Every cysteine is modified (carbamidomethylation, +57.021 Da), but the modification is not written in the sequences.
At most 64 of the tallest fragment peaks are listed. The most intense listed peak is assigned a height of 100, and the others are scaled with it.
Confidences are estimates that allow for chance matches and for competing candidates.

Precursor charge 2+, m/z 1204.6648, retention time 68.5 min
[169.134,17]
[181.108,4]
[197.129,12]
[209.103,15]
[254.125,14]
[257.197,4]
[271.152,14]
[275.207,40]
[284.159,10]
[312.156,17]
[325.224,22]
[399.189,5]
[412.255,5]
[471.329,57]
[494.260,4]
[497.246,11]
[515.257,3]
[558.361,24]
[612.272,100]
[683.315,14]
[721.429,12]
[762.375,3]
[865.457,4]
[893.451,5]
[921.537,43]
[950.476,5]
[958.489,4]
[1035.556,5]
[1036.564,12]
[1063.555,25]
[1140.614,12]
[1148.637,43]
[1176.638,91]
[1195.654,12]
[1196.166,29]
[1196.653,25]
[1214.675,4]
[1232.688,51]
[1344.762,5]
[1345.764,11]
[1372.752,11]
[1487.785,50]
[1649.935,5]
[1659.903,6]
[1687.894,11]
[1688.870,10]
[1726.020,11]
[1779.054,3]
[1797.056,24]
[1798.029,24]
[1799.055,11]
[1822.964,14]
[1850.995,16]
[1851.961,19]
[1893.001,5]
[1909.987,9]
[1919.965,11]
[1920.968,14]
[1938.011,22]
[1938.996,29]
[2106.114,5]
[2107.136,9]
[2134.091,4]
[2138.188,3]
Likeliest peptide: NRPEDAPIGLIPVDSLYSPVKK (prob. 99%)
Molecular formula: C109H178N28O33
Error: +1.6 ppm
Neutral mass: 2407.315 Da
Residues the ladder does not order: N1-R2, P3-E4, P7-I8, P12-V13, S15-L16, P19-V20
Peak annotations:
b5: 612.272
b11: 1176.638
y4: 471.329
y11: 1232.688
b14: 1487.785
a11: 1148.637
y8: 921.537
y2: 275.207
precursor-NH3 2+: 1196.166
b10: 1063.555
y17: 1797.056
y5: 558.361
b18: 1938.011
int. PVK: 325.224
int. PV-CO: 169.134
int. PVD: 312.156
b17: 1850.995
b18-NH3: 1920.968
b2: 271.152
b6: 683.315
b2-NH3: 254.125
a17: 1822.964
y9: 1036.564
precursor-H2O 2+: 1195.654
int. PV: 197.129
y6: 721.429
b18-H2O: 1919.965
y12: 1345.764
b16: 1687.894
b4: 497.246
b13: 1372.752
y16: 1726.020
int. SPV: 284.159
a16: 1659.903
int. PVDS: 399.189
int. SPVK: 412.255
b9: 950.476
a13: 1344.762
b8: 893.451
a20: 2106.114
a10: 1035.556
y2-H2O: 257.197
b20: 2134.091
a8: 865.457
y11-H2O: 1214.675
y20: 2138.188
y17-H2O: 1779.054

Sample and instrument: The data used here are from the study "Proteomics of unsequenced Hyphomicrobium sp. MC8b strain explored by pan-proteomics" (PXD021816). In terms of species, the sample is from Hyphomicrobium sp. MC8b. The sample was digested using trypsin. Note that the instrument was Q Exactive HF.